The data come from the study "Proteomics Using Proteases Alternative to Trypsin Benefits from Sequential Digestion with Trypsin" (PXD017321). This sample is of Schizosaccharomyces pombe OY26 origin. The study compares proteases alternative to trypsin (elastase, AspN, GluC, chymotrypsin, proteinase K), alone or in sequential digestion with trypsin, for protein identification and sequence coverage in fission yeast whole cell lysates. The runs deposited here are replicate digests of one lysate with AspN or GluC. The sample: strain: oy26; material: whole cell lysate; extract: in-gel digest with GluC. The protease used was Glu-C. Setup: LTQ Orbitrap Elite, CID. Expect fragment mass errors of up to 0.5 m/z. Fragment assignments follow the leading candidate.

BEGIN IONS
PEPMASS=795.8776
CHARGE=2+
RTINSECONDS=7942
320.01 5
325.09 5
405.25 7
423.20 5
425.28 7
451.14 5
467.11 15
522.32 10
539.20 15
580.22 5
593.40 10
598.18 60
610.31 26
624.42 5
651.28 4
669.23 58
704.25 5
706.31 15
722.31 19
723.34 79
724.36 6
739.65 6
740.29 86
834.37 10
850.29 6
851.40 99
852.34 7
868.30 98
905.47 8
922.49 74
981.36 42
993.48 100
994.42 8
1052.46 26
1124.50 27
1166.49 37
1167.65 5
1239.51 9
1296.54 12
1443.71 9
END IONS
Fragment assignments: b4 at 425.28, y4 at 467.11, b5-NH3 at 522.32, b5 at 539.20, y5-H2O at 580.22, y5 at 598.18, b6 at 610.31, y6-H2O at 651.28, y6 at 669.23, b7-NH3 at 706.31, y7-H2O at 722.31, b7 at 723.34, b7 iso1 at 724.36, y7 at 740.29, b8-NH3 at 834.37, y8-H2O at 850.29, b8 at 851.40, b8 iso1 at 852.34, y8 at 868.30, b9-NH3 at 905.47, b9 at 922.49, y9 at 981.36, b10 at 993.48, b10 iso1 at 994.42, y10 at 1052.46, b11 at 1124.50, y11 at 1166.49, y11 iso1 at 1167.65, b12 at 1239.51, b13 at 1296.54, b14 at 1443.71
Peptide call: VDPINALQAAMDGFE (confidence 0.99)
Mods: none
Formula: C69H107N17O24S
Mass error: +0.7 ppm
Share of listed intensity explained: 95%
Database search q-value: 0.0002
Protein match: Adenosylhomocysteinase (pi047, O13639)
Protein positions: 245-259
Order taken from the database: V1-I4